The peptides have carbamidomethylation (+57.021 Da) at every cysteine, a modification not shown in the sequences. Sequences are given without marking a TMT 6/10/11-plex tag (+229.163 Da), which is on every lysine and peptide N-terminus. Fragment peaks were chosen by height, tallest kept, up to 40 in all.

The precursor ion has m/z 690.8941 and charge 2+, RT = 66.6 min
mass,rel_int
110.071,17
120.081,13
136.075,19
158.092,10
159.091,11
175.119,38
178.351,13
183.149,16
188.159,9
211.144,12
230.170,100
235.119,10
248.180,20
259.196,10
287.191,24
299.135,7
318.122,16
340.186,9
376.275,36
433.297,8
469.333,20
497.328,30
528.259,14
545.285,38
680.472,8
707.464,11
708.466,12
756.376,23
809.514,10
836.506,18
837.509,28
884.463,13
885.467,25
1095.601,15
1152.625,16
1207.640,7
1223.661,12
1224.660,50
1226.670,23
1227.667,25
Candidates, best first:
- GPLPLEPICR 99%
Mods: only the fixed ones
Elemental formula: C59[13C]4H106N15[15N]O16S
Mass error: -4.5 ppm
Explained intensity: 44%
Measured neutral mass: 1379.774 Da
Peak annotations: 175.119 [y(1)], 545.285 [y(4)], 884.463 [y(7)], 287.191 [b(1)], 497.328 [b(3)], 707.464 [b(5)], 836.506 [b(6)], 158.092 [y(1)-NH3], 318.122 [y(2)-NH3], 528.259 [y(4)-NH3], 259.196 [a(1)], 469.333 [a(3)], 340.186 [int PLE], 230.170 [cleaved tag]

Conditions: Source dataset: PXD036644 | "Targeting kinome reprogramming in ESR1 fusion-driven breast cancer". The study covers Homo sapiens and Mus musculus. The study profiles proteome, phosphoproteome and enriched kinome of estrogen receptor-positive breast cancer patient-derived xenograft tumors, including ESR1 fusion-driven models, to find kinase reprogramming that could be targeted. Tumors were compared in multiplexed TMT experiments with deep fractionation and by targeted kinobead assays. Digested with trypsin. The instrument was LTQ Orbitrap, and the fragmentation method was HCD.